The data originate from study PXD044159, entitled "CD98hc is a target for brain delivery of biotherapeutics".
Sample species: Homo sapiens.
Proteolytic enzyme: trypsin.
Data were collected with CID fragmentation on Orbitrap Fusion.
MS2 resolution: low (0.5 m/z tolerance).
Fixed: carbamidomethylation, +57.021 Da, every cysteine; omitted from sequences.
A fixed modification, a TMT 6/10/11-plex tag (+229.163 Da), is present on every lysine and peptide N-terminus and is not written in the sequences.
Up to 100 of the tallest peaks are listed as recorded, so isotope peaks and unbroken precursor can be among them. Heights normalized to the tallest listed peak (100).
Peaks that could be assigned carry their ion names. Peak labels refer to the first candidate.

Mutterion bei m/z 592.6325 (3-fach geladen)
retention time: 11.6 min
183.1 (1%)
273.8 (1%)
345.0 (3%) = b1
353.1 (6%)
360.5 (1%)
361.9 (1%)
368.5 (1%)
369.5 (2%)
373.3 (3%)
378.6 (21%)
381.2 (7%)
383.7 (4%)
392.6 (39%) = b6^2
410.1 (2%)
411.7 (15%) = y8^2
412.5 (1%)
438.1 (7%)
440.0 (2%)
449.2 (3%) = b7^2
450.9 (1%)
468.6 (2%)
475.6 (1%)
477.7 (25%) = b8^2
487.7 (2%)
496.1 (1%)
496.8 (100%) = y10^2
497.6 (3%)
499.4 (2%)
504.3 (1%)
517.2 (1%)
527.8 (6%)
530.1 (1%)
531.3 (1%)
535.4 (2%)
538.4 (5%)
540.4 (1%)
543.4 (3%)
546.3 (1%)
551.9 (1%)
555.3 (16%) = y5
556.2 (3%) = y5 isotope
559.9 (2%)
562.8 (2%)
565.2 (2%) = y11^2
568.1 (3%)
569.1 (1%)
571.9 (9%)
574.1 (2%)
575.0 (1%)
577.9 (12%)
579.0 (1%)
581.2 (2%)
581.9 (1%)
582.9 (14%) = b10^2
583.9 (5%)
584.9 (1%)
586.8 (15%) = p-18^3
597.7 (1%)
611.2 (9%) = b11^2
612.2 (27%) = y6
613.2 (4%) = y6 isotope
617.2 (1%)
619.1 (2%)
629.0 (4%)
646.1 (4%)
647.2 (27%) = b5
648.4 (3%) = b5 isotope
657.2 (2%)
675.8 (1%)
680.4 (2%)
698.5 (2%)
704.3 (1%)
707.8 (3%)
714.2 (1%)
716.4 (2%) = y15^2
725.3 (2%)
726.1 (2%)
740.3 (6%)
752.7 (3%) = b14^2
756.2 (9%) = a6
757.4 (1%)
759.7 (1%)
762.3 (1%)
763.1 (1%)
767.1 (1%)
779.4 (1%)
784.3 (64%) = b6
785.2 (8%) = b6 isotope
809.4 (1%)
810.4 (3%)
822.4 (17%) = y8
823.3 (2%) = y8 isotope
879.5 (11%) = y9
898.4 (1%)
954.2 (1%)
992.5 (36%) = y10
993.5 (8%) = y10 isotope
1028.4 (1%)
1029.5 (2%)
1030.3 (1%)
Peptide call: DGTSGHP[Oxidation]GPIGP[Oxidation]P[Oxidation]GPR
Estimated confidence: low, 45%
Runners-up: DGTSGHP[Oxidation]GPIGPP[Oxidation]GP[Oxidation]R - very low, 30%; something unlisted - very low, 25%
Observed mass: 1774.876 Da